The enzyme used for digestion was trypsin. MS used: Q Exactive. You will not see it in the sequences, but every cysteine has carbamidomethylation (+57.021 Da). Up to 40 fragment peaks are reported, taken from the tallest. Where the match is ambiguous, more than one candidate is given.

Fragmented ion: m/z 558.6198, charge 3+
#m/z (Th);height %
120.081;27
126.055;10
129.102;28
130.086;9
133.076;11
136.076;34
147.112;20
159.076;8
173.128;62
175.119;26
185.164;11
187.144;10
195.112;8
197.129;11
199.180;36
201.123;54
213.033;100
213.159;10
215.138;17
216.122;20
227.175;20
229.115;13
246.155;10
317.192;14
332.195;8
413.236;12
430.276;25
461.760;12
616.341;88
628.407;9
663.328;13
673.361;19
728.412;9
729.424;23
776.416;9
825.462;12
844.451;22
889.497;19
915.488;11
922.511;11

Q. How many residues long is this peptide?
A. It contains 19 residues.

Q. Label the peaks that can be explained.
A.
173.128 → a2
175.119 → y1
201.123 → b2
246.155 → y2
317.192 → y3
413.236 → internal IGEL
430.276 → y4
616.341 → y6
729.424 → y7
844.451 → y8
915.488 → y9

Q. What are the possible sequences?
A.
#1 SLAGSAGGSAADIGELAAR, 99%

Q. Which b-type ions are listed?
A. b2.

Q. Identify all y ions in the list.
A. y1, y2, y3, y4, y6, y7, y8 and y9.